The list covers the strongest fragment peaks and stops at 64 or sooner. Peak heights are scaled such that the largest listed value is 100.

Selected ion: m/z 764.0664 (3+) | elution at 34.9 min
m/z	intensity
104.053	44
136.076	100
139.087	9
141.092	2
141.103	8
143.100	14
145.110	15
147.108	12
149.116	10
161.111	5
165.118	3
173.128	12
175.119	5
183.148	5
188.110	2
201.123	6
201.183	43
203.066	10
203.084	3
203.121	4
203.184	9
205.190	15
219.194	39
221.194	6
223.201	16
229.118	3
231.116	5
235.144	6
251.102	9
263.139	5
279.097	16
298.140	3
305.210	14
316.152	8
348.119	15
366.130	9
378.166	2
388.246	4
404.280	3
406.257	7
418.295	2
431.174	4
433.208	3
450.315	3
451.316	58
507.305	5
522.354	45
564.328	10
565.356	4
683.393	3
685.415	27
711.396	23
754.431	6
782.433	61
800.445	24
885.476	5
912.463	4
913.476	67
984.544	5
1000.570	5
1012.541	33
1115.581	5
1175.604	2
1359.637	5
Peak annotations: 451.32 [y_1]; 522.35 [y_2]; 685.42 [y_3]; 800.45 [y_4]; 1000.57 [y_6]; 1115.58 [y_7]; 406.26 [b_1]; 507.31 [b_2]; 564.33 [b_3]; 711.40 [b_4]; 782.43 [b_5]; 913.48 [b_6]; 1012.54 [b_7]; 1175.60 [b_8]; 1359.64 [b_10-H2O]; 885.48 [a_6]; 984.54 [a_7]; 173.13 [SL-CO internal]; 201.12 [SL internal]; 203.07 [DS internal]; 203.08 [AM internal]; 203.12 [MV-CO internal]; 229.12 [LD internal]; 231.12 [MV internal]; 235.14 [VY-CO internal]; 251.10 [YD-CO internal]; 263.14 [VY internal]; 279.10 [YD internal]; 298.14 [DSL-H2O internal]; 316.15 [DSL internal]; 348.12 [YDS-H2O internal]; 366.13 [YDS internal]; 378.17 [VYD internal]; 431.17 [DSLD internal]; 104.05 [immonium M]; 136.08 [immonium Y]; 305.21 [whole tag]
Top candidate: (itraq8)-TTGFAMVYDSLDYAK(itraq8) (confident, 99%)
Modified residues: an iTRAQ 8-plex tag on the N-terminus and an iTRAQ 8-plex tag on K15; Elemental formula: C90[13C]14H160N22[15N]2O31S; Monoisotopic mass: 2289.1812 Da; Intensity explained: 73%; Observed mass: 2289.177 Da; Order not shown by the fragments: S10-L11

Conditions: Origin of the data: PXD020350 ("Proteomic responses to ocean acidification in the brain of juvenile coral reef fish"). Origin (species): Acanthochromis polyacanthus. Proteolysis: trypsin. Source instrument: Q Exactive HF.